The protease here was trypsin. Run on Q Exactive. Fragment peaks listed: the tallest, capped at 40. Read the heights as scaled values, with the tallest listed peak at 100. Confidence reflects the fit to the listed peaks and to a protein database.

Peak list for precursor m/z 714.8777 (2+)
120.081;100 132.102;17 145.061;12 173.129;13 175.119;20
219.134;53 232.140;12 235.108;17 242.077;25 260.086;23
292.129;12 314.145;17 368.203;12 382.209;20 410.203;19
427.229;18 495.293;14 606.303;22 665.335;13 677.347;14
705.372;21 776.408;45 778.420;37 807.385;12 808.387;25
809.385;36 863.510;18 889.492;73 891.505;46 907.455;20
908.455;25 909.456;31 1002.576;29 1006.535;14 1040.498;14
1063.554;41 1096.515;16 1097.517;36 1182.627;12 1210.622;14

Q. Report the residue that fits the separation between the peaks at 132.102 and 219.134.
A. The gap equals 87.032 and corresponds to serine (S), which has a residue mass of 87.032.

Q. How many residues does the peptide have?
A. 13 residues in total.

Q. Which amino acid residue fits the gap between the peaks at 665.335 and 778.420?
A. It works out to 113.085, which fits leucine or isoleucine (L/I) (residue mass 113.084).

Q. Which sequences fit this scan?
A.
1. NPRPEALLDGFSL, secure, 99%

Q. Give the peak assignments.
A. {"immonium F": 120.081, "y2": 219.134, "b8": 891.505, "b10": 1063.554, "b7": 778.420, "a8": 863.510, "y1": 132.102, "b11": 1210.622, "b9": 1006.535, "b6": 665.335, "a11": 1182.627, "b3": 368.203, "int GFS": 292.129}

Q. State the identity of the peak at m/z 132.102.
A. m/z 132.102 is assigned as y1, that is, the last residue (L), charge 1+.

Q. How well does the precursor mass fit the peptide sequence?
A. Computed m/z 714.8777, giving 0.0 ppm error.

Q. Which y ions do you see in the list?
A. y1 and y2.

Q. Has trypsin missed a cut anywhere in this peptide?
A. No missed cleavages.